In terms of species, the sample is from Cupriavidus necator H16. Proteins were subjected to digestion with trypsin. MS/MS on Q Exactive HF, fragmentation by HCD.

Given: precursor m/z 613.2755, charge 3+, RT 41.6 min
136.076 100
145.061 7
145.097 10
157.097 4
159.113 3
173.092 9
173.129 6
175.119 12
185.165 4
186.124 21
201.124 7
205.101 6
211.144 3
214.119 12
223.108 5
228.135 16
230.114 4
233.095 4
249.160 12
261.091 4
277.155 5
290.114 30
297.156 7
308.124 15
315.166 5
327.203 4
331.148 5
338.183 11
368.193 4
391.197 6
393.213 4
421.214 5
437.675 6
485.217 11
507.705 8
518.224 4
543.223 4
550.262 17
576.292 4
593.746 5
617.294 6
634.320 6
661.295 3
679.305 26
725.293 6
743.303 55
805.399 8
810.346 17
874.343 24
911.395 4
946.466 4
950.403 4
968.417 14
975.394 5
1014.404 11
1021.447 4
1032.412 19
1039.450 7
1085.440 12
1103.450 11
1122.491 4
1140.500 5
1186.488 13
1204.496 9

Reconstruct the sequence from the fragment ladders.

The precursor ion (m/z 613.2755, charge 3+) has a neutral mass of 1836.805 Da.

y fragments, read from the C-terminus, starting with one water and one proton (19.018):
y1 175.119: +156.101 = R
y2 338.183: +163.064 = Y
y3 485.217: +147.034 = M(+15.99)
y5 743.303: +258.086 = maybe E + E
y6 874.343: +131.040 = M
y7 975.394: +101.051 = T
y8 1032.412: +57.018 = G
y9 1103.450: +71.038 = A
y10 1204.496: +101.046 = T
From the final y ion to the whole peptide (MH+): 633.32 = a gap, not read here

b ladder (N-terminus first), start = proton (1.007):
b2 145.061: +144.054 = maybe G + S; order not shown
b3 308.124: +163.063 = Y
b? 634.320: +326.196 = a gap, not read here

These singly charged ions give only part of the sequence: [gap 144.054]Y[gap 326.196]TAGTM[gap 258.086]M[Oxidation]YR.

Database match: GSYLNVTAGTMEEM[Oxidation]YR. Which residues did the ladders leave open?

- GS: calculated 144.053, observed 144.054
- LNV: calculated 326.195, observed 326.196
- EE: calculated 258.085, observed 258.086
Its calculated mass is 1836.802 Da, and the precursor gives 1836.805.

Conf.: almost certain, 99%
Fragment annotation: imm. Y = 136.08; b2+ = 145.06; internal TA-CO = 145.10; internal TA = 173.09; internal VT-CO = 173.13; y1+ = 175.12; internal NV-CO = 186.12; internal VT = 201.12; internal TM-CO = 205.10; internal NV = 214.12; internal LN = 228.14; internal TAG = 230.11; internal TM = 233.10; internal YL-CO = 249.16; internal ME = 261.09; internal YL = 277.16; b3-H2O+ = 290.11; internal NVT-H2O = 297.16; b3+ = 308.12; internal NVT = 315.17; internal LNV = 327.20; y2+ = 338.18; internal YLN = 391.20; y6++ = 437.68; y3+ = 485.22; y8-H2O++ = 507.71; b5-NH3+ = 518.22; y9-H2O++ = 543.22; y4-CH4SO+ = 550.26; y10-H2O++ = 593.75; b6-NH3+ = 617.29; b6+ = 634.32; y5-CH4SO+ = 679.31; y5-H2O+ = 725.29; y5+ = 743.30; y6-CH4SO+ = 810.35; y6+ = 874.34; y7-CH4SO+ = 911.40; b10-H2O+ = 946.47; y8-CH4SO+ = 968.42; y7+ = 975.39; y8-H2O+ = 1014.40; y8+ = 1032.41; y9-CH4SO+ = 1039.45; y9-H2O+ = 1085.44; y9+ = 1103.45; y10-CH4SO+ = 1140.50; y10-H2O+ = 1186.49; y10+ = 1204.50